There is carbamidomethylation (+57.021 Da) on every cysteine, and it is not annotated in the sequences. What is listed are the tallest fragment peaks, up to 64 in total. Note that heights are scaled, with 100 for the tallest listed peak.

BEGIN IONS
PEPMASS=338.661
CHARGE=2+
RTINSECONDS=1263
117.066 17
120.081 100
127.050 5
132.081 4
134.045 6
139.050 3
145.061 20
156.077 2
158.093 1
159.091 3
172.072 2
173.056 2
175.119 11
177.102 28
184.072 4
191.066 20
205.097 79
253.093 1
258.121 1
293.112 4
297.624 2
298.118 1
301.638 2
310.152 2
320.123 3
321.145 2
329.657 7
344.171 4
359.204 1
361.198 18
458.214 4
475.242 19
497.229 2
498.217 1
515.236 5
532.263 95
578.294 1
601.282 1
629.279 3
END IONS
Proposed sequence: GSGNWR
Certainty: 99%
Modifications: none
Protein: LLGL scribble cell polarity complex component 2 (LLGL2, Q6P1M3)
Protein's organism: Homo sapiens
Stretches of unproven order: none
Annotated peaks: 532.263 is y4, 145.061 is b2, 475.242 is y3, 361.198 is y2, 117.066 is a2, 175.119 is y1, 329.657 is prec-H2O++, 127.050 is b2-H2O, 515.236 is y4-NH3, 344.171 is y2-NH3, 184.072 is b3-H2O, 458.214 is y3-NH3, 159.091 is Imm-W, 310.152 is y5++, 301.638 is y5-NH3++, 172.072 is GN internal, 158.093 is y1-NH3, 601.282 is y5-H2O, 258.121 is y4-NH3++, 298.118 is b4-H2O

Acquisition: Species of origin: Homo sapiens. Proteins were proteolysed with trypsin. Method used for fragmentation: HCD.